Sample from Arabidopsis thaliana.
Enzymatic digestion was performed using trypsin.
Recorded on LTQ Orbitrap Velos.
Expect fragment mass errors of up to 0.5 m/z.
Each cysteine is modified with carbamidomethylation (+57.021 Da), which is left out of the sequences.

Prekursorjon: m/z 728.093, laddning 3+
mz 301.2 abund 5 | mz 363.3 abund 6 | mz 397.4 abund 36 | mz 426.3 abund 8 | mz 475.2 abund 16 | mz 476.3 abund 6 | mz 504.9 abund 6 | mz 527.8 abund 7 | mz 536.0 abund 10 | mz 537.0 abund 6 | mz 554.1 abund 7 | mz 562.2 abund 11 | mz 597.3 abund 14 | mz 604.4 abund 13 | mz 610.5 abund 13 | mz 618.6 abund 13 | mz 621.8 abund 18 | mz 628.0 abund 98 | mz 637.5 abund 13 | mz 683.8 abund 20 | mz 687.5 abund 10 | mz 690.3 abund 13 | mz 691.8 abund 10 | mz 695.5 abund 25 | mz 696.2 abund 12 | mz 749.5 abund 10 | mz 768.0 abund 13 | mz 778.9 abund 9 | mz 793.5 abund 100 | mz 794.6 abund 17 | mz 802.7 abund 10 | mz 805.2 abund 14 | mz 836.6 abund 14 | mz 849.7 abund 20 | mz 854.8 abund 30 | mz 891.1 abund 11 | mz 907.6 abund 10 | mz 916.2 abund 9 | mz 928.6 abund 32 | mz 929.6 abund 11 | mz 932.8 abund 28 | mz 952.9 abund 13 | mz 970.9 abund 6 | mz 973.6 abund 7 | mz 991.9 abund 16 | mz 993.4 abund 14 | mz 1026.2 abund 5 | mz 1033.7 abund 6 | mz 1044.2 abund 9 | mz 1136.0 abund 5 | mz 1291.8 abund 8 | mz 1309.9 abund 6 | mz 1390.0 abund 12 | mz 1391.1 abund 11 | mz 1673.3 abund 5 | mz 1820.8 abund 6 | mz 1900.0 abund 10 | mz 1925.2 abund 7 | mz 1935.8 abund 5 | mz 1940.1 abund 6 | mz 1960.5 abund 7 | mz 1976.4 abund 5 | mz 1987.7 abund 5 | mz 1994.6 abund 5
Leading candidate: (ac)-LYGVVLKLPPPAVPVTASYR
Conf.: fair
Competing matches: none
Neutral mass: 2181.257 Da
Interpreted peaks: y7 or b15++ at 793.5 | y12++ at 628.0 | y7++ at 397.4 | b8 at 928.6 | y16++ at 854.8 | y18++ at 932.8 | b13++ at 695.5 | b4 at 475.2 | y15++ at 805.2 | y5 at 597.3 | b11++ at 610.5 | y6 at 696.2 | b13 at 1390.0 | b13 isotope at 1391.1 | b8 isotope at 929.6 | b10++ at 562.2 | b6 at 687.5 | b4 isotope at 476.3 | b2-H2O at 301.2